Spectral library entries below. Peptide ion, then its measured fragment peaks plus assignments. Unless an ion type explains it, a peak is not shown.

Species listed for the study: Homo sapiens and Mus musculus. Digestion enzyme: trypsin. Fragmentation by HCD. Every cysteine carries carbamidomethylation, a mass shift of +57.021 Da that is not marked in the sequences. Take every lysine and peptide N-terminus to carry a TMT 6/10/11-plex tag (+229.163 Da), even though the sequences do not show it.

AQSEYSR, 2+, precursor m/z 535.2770
112.086: 0.086 (imm R-NH3)
136.075: 0.303 (imm Y)
158.091: 0.265 (y1-NH3)
175.118: 0.659 (y1)
230.169: 0.637 (tag ion)
245.123: 0.267 (y2-NH3)
262.150: 0.097 (y2)
273.211: 0.147 (a1)
301.206: 0.296 (b1)
401.269: 0.065 (a2)
408.190: 0.074 (y3-NH3)
425.213: 0.456 (y3)
429.264: 0.276 (b2)
498.281: 0.109 (b3-H2O)
516.295: 0.246 (b3)
526.269: 0.382 (precursor-H2O 2+)
554.257: 0.082 (y4)
617.342: 0.258 (a4)
641.286: 0.154 (y5)
645.338: 1.000 (b4)
769.345: 0.274 (y6)
780.409: 0.160 (a5)
808.401: 0.359 (b5)
Estimated probability: 0.99

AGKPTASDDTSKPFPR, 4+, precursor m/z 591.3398
175.118: 0.257 (y1)
230.170: 1.000 (tag ion)
255.145: 0.296 (y2-NH3)
272.172: 0.114 (y2)
301.206: 0.101 (b1)
457.298: 0.111 (b5 2+)
492.817: 0.105 (b6 2+)
516.294: 0.217 (y4)
531.320: 0.646 (y7 2+)
588.833: 0.319 (y8 2+)
593.846: 0.267 (b8 2+)
616.354: 0.215 (b12 3+)
616.689: 0.308 (b12 3+ M+1)
651.360: 0.526 (b9 2+)
824.433: 0.131 (y13 2+)
824.935: 0.173 (y13 2+ M+1)
Estimated probability: 0.99

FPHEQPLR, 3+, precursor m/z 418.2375
110.071: 0.299 (imm H)
158.092: 0.046 (y1-NH3)
175.119: 0.260 (y1)
183.149: 0.068 (internal PL-CO)
207.124: 0.040 (internal PH-CO)
211.144: 0.046 (internal PL)
230.170: 0.220 (tag ion)
235.119: 0.056 (internal PH)
271.176: 0.056 (y2-NH3)
288.203: 0.041 (y2)
306.179: 0.156 (b3 2+)
349.244: 0.150 (a1)
368.229: 0.132 (y3-NH3)
370.700: 0.069 (b4 2+)
377.238: 1.000 (b1)
385.255: 0.287 (y3)
390.212: 0.041 (y6 2+)
434.729: 0.054 (b5 2+)
474.291: 0.249 (b2)
495.303: 0.064 (y4-H2O)
496.289: 0.112 (y4-NH3)
513.314: 0.117 (y4)
583.355: 0.040 (a3)
611.350: 0.079 (b3)
624.345: 0.036 (y5-H2O)
642.357: 0.204 (y5)
779.414: 0.032 (y6)
Estimated probability: 0.99

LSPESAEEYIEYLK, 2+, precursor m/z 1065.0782
136.075: 0.078 (imm Y)
227.102: 0.058 (internal PE)
230.170: 1.000 (tag ion)
315.259: 0.279 (a1)
343.254: 0.490 (b1)
376.275: 0.528 (y1)
402.291: 0.122 (a2)
430.286: 0.459 (b2)
489.359: 0.233 (y2)
628.385: 0.043 (a4)
652.423: 0.267 (y3)
656.381: 0.146 (b4)
743.413: 0.105 (b5)
781.464: 0.185 (y4)
814.449: 0.080 (b6)
894.547: 0.100 (y5)
943.490: 0.113 (b7)
1056.566: 0.121 (precursor-NH3 2+)
1057.612: 0.086 (y6)
1072.533: 0.178 (b8)
1186.652: 0.043 (y7)
1187.658: 0.050 (y7 M+1)
1235.595: 0.123 (b9)
1236.594: 0.162 (b9 M+1)
1348.684: 0.062 (b10)
1349.680: 0.081 (b10 M+1)
1477.719: 0.066 (b11)
Estimated probability: 0.99

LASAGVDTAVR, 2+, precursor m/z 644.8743
158.092: 0.092 (y1-NH3)
175.119: 0.550 (y1)
230.170: 0.889 (tag ion)
257.161: 0.141 (y2-NH3)
274.187: 0.045 (y2)
315.259: 0.304 (a1)
328.198: 0.057 (y3-NH3)
343.254: 0.428 (b1)
345.224: 0.056 (y3)
386.296: 0.056 (a2)
414.291: 0.243 (b2)
446.272: 1.000 (y4)
501.323: 0.162 (b3)
561.300: 0.048 (y5)
572.359: 0.139 (b4)
629.382: 0.348 (b5)
635.868: 0.109 (precursor-H2O 2+)
700.455: 0.042 (a6)
717.388: 0.074 (y7)
728.449: 0.140 (b6)
788.423: 0.093 (y8)
843.476: 0.502 (b7)
875.455: 0.195 (y9)
944.522: 0.111 (b8)
946.492: 0.364 (y10)
1015.558: 0.129 (b9)
Estimated probability: 0.99

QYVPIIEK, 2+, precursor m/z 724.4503
183.149: 0.055 (internal PI-CO)
211.144: 0.080 (internal PI)
230.170: 0.836 (tag ion)
324.228: 0.038 (internal PII)
330.234: 0.203 (a1)
358.229: 0.643 (b1)
376.276: 0.420 (y1)
453.272: 0.039 (internal PIIE)
493.297: 0.227 (a2)
505.319: 0.246 (y2)
521.292: 0.937 (b2)
592.366: 0.233 (a3)
618.402: 0.257 (y3)
620.361: 0.720 (b3)
715.934: 0.045 (precursor-NH3 2+)
717.412: 0.029 (b4)
731.488: 0.056 (y4)
828.540: 1.000 (y5)
830.498: 0.100 (b5)
927.605: 0.119 (y6)
943.581: 0.043 (b6)
1072.633: 0.040 (b7)
1090.667: 0.110 (y7)
Estimated probability: 0.99